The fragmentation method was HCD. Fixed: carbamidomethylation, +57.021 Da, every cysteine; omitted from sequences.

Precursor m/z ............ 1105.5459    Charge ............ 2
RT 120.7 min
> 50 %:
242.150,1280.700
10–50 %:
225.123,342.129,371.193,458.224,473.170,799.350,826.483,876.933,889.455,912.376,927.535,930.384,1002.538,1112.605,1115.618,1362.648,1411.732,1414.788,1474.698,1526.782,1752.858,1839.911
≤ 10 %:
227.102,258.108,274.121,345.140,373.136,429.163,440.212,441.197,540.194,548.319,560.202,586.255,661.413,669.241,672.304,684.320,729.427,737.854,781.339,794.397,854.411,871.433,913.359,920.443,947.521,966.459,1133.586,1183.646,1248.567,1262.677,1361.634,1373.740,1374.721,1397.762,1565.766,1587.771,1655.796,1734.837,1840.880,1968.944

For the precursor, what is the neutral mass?
Using (m/z − 1.00728) × 2, the mass is 2209.077 Da.

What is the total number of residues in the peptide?
20 amino acid residues.

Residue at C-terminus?
F = phenylalanine.

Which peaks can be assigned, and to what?
ion	m/z
y6+	729.43
y7+	826.48
y8+	927.54
y10+	1112.61
y11+	1183.65
y12+	1280.70
y13+	1411.73
y14+	1526.78
y15+	1655.80
y16+	1752.86
y16++	876.93
y17+	1839.91
y17++	920.44
y18+	1968.94
b2+	242.15
b3+	371.19
b4+	458.22
b6+	684.32
b7+	799.35
b8+	930.38
b18++	966.46
y12-H2O+	1262.68
y16-H2O+	1734.84
b2-NH3+	225.12
b4-H2O+	440.21
b4-NH3+	441.20
b7-H2O+	781.34
b8-H2O+	912.38
b8-NH3+	913.36
internal PE	227.10
internal QE	258.11
internal PED	342.13
internal QES	345.14
internal SPED	429.16
internal PEDM	473.17
internal PHTVI	548.32

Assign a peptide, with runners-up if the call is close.
* LQESPEDMPAGQTPHTVILF, 99%

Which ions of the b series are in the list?
b2, b3, b4, b6, b7, b8 and b18.

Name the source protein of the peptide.
DNA replication licensing factor MCM4 (MCM4, P33991), residues 354 to 373.

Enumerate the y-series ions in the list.
y6, y7, y8, y10, y11, y12, y13, y14, y15, y16, y17 and y18.

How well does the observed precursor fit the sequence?
The expected m/z is 1105.5435, making the error +2.1 ppm.